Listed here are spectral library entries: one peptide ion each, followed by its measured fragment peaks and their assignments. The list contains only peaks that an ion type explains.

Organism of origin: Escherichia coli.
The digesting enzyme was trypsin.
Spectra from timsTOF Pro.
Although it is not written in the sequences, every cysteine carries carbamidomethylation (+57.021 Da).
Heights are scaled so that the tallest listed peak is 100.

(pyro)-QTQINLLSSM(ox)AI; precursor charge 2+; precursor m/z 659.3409
322.107 7 internal SSM(ox)
323.134 37 b3-H2O
341.145 38 b3
350.174 9 y3
393.142 13 internal SSM(ox)A
419.193 3 y4-H2O
426.232 18 a4
435.190 4 internal LSSM(ox)
437.205 9 y4
454.226 23 b4
460.234 3 y5-CH4SO
506.223 13 y5-H2O
524.235 12 y5
540.271 2 a5
551.242 6 b5-NH3
568.268 40 b5
573.321 6 y6-CH4SO
619.306 9 y6-H2O
637.317 15 y6
653.353 3 a6
663.337 3 b6-H2O
664.323 12 b6-NH3
681.349 100 b6
686.400 6 y7-CH4SO
732.388 3 y7-H2O
750.402 7 y7
794.433 23 b7
800.445 11 y8-CH4SO
846.434 2 y8-H2O
864.440 15 y8
881.463 4 b8
950.478 2 b9-H2O
951.467 2 b9-NH3
Posterior probability: 0.99